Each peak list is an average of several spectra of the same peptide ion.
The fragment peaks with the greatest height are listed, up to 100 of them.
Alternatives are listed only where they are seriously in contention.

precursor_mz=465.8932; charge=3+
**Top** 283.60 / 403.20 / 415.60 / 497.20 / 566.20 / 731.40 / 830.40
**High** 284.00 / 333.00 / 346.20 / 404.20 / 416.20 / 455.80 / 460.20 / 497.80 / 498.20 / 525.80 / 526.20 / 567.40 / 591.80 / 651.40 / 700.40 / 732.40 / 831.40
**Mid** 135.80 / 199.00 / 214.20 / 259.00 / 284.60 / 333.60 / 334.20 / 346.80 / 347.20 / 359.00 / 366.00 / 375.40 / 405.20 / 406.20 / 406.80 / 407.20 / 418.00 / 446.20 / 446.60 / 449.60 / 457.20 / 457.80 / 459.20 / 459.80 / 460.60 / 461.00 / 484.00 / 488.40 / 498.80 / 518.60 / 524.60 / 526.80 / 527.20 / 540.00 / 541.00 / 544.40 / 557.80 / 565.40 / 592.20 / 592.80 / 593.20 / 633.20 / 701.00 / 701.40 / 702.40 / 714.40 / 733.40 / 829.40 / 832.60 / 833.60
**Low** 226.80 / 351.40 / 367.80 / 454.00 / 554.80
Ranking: {"VNPDTGFVYGGNR": "99%"}
Elemental formula: C61H90N18O20
Bond coverage: 5 of 12
Peak assignments:
mz,ion
346.20,y3
403.20,y4
566.20,y5
591.80,y11^2
214.20,b2
731.40,b7
830.40,b8
415.60,b8^2
497.20,b9^2
525.80,b10^2
283.60,b6-H2O^2 or y5^2
460.20,parent-H2O^3
404.20,y4 isotope
732.40,b7 isotope
831.40,b8 isotope

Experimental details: This sample is of Danio rerio origin. Fragmentation was done with CID. MS2 resolution: low (0.5 m/z tolerance).